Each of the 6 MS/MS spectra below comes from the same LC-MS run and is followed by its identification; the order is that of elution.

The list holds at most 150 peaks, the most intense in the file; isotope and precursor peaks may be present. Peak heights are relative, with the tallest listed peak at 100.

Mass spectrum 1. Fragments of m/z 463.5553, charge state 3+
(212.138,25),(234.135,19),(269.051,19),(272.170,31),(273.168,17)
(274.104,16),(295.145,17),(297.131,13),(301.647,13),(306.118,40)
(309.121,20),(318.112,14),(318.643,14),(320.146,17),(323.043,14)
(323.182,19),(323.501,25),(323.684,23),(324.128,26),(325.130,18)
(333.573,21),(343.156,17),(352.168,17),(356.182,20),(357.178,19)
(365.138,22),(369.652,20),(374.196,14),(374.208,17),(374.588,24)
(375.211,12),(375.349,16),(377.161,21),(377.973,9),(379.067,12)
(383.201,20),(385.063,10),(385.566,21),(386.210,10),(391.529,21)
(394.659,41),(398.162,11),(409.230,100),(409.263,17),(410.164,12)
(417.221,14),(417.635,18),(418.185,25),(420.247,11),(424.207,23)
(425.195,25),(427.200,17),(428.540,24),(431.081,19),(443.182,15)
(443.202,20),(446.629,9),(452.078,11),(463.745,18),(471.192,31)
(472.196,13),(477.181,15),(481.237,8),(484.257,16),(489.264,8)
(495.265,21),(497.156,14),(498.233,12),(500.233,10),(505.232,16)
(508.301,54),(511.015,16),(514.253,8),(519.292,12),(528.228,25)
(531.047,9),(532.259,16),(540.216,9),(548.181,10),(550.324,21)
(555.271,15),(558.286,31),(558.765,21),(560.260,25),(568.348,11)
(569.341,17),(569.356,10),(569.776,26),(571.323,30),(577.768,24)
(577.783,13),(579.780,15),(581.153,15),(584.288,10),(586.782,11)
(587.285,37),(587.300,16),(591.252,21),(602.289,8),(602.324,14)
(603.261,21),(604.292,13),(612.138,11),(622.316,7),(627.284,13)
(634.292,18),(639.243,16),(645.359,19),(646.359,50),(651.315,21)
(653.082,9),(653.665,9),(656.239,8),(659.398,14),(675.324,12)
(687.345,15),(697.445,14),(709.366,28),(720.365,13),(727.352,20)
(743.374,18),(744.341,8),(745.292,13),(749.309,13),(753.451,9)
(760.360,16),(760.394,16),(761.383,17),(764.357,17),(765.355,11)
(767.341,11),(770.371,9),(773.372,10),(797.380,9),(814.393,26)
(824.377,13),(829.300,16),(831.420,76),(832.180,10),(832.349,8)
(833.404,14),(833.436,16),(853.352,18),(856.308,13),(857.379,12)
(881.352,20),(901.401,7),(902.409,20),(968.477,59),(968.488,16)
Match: SEGFHADHVHPR
Match confidence: near certain
What each peak is:
272.170: y2
409.230: y3
508.301: y4
645.359: y5
323.182: y5^2
760.394: y6
831.420: y7
968.477: y8
558.286: y9^2
586.782: y10^2
391.529: y10^3
651.315: y11^2
274.104: b3
881.352: b8
814.393: y7-NH3
577.783: y10-H2O^2
540.216: b5-H2O
324.128: int HAD
374.196: int HVH

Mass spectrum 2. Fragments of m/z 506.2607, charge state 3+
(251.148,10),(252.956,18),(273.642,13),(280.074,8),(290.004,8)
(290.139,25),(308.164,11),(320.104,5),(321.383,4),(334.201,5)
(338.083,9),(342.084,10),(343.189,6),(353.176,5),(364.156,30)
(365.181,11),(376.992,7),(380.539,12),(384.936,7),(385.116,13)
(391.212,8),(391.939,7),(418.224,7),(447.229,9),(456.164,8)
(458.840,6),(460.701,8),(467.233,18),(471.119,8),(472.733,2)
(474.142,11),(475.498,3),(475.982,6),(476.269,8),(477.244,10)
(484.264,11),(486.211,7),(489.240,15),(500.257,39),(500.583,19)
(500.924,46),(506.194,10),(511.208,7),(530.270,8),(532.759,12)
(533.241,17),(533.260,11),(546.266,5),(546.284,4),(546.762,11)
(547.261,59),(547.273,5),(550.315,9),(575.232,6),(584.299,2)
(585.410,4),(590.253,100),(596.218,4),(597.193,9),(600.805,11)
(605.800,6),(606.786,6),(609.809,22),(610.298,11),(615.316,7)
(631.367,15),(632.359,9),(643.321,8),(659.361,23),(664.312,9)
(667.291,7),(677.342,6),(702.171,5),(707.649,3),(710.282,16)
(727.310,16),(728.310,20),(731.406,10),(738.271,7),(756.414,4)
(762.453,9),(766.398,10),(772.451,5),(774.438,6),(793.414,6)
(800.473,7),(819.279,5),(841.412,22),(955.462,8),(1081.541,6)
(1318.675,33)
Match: QAVHQILHGQDDR
Match confidence: near certain
What each peak is:
533.241: y4
590.253: y5
727.310: y6
364.156: y6^2
477.244: y8^2
1081.541: y9
609.809: y10^2
710.282: y6-NH3
532.759: y9-NH3^2
600.805: y10-H2O^2
418.224: b4-H2O
546.284: b5-H2O
547.261: b5-NH3
273.642: b5-H2O^2
659.361: b6-H2O
772.451: b7-H2O
484.264: b9-NH3^2
605.800: b11-NH3^2
500.257: precursor-H2O^3
500.583: precursor-NH3^3
533.260: y9-NH3^2+i

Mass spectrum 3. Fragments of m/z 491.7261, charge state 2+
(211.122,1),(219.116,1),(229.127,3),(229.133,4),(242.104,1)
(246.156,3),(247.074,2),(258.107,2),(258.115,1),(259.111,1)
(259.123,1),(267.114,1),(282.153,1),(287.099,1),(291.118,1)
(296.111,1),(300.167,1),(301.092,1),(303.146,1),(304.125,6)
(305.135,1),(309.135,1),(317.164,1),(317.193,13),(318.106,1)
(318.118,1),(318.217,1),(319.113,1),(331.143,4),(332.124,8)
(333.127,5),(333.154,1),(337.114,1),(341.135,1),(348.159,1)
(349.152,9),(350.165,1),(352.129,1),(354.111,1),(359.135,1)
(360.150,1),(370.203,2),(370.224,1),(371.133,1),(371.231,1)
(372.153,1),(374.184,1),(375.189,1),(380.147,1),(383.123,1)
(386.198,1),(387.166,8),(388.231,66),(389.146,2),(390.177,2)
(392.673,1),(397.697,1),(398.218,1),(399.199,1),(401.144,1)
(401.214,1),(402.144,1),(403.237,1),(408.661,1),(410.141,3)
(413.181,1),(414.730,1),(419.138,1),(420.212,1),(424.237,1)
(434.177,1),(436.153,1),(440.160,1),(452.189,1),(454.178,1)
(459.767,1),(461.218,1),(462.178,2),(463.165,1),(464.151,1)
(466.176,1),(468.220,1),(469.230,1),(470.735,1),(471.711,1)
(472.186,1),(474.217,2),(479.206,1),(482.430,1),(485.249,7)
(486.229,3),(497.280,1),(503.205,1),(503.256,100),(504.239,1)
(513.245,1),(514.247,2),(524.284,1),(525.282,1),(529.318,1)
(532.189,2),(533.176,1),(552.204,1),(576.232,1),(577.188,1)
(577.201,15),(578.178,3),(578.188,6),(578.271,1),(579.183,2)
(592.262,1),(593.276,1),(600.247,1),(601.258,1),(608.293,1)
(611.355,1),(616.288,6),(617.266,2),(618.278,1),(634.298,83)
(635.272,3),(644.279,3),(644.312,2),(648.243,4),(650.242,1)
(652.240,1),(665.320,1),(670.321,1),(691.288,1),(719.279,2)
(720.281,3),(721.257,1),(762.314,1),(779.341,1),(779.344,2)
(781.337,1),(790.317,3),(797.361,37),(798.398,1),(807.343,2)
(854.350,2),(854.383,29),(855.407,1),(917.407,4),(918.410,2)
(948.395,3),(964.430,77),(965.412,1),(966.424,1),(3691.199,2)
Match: QGYMDAAAR
Match confidence: near certain
What each peak is:
246.156: y2
317.193: y3
388.231: y4
503.256: y5
634.298: y6
797.361: y7
854.383: y8
349.152: b3
229.127: y2-NH3
300.167: y3-NH3
485.249: y5-H2O
486.229: y5-NH3
616.288: y6-H2O
617.266: y6-NH3
309.135: y6-NH3^2
779.344: y7-H2O
390.177: y7-H2O^2
331.143: b3-H2O
332.124: b3-NH3
462.178: b4-H2O
463.165: b4-NH3
578.188: b5-NH3
648.243: b6-H2O
719.279: b7-H2O
790.317: b8-H2O
247.074: int MD
258.107: int DAA
389.146: int MDAA
410.141: int YMD
259.111: int DAA+i

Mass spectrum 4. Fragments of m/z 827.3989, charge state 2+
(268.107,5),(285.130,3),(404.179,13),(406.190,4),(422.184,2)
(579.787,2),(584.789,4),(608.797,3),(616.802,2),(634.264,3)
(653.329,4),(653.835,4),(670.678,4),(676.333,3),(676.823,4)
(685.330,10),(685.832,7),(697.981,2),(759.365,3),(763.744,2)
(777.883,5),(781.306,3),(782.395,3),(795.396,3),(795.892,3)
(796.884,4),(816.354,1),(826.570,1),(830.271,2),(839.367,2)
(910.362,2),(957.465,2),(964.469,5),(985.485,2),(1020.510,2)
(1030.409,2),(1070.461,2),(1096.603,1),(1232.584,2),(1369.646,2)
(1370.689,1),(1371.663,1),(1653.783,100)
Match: HFHPDM(ox)EAANTLVR
Match confidence: very likely
What each peak is:
1020.510: y9
1232.584: y11
616.802: y11^2
1369.646: y12
685.330: y12^2
285.130: b2
422.184: b3
634.264: b5
781.306: b6
910.362: b7
653.329: y12-CH4SO^2
676.333: y12-H2O^2
676.823: y12-NH3^2
404.179: b3-H2O
795.396: precursor-CH4SO^2
1653.783: precursor
653.835: y12-CH4SO^2+i
685.832: y12^2+i
795.892: precursor-CH4SO^2+i

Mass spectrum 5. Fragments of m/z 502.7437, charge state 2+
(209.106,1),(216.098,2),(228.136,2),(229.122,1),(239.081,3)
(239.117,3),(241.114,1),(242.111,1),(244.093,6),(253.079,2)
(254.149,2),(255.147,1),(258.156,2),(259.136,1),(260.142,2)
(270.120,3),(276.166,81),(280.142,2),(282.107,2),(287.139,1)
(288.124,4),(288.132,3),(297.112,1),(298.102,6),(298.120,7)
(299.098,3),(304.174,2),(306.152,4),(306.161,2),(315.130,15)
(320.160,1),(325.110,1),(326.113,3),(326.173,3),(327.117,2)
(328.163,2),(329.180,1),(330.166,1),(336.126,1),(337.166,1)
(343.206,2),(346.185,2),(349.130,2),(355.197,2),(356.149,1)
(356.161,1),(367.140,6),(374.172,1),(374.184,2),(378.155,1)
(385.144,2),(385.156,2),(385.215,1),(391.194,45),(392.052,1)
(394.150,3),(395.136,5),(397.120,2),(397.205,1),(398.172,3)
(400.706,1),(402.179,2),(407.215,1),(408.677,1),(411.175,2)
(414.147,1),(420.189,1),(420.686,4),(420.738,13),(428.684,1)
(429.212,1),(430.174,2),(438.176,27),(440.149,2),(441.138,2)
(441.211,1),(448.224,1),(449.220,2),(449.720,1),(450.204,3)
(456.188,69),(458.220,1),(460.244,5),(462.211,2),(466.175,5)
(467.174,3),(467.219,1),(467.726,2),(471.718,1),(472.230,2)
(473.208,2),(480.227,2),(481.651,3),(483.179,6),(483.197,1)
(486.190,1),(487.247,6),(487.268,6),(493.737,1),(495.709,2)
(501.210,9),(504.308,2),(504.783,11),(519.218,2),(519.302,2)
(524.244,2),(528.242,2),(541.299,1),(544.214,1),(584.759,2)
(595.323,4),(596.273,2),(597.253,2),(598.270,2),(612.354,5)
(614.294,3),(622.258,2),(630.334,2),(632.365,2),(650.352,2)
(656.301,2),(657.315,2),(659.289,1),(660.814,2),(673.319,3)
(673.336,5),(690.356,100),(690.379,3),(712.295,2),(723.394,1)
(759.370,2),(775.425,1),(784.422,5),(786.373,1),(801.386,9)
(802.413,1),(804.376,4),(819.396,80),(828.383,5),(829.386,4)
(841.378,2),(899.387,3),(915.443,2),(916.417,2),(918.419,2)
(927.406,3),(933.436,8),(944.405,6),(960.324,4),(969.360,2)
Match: ANEWLDTR
Match confidence: near certain
What each peak is:
276.166: y2
391.194: y3
690.356: y5
819.396: y6
933.436: y7
467.219: y7^2
315.130: b3
614.294: b5
258.156: y2-H2O
259.136: y2-NH3
374.172: y3-NH3
487.247: y4-NH3
673.336: y5-NH3
337.166: y5-NH3^2
801.386: y6-H2O
915.443: y7-H2O
916.417: y7-NH3
458.220: y7-H2O^2
298.102: b3-NH3
483.197: b4-H2O
596.273: b5-H2O
712.295: b6-NH3
287.139: a3
493.737: precursor-H2O^2
216.098: int NE-CO
244.093: int NE
330.166: int LDT
429.212: int EWL
430.174: int NEW

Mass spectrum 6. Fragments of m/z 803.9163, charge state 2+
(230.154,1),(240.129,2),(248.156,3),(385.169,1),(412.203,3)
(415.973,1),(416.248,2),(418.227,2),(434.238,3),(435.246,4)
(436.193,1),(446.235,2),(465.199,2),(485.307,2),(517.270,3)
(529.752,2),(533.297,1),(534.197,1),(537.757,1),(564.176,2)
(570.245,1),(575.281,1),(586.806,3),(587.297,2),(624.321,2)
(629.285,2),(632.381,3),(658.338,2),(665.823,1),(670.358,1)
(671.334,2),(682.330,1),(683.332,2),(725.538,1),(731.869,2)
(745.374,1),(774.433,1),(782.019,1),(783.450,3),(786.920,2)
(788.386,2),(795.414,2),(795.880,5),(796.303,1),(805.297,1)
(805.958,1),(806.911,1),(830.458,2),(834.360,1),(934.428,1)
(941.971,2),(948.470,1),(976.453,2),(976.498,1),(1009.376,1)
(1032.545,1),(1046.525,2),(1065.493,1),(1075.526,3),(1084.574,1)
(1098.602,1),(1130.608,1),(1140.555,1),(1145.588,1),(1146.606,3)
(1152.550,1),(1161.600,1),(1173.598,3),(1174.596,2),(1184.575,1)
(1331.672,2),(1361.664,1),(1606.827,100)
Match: FINAERDEVVWTK
Match confidence: very likely
What each peak is:
248.156: y2
434.238: y3
533.297: y4
632.381: y5
1032.545: y8
1161.600: y9
446.235: b4
575.281: b5
537.757: b9^2
1173.598: b10
587.297: b10^2
230.154: y2-H2O
671.334: b11-H2O^2
1145.588: a10
795.414: precursor-NH3^2
1174.596: b10+i

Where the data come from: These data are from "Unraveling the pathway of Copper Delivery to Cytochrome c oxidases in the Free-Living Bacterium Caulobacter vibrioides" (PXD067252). Sampled organism(s): Caulobacter vibrioides NA1000. Recorded for this sample: strain: NA1000; material: whole cells. The proteins had been digested by trypsin. Instrument of acquisition: timsTOF Pro.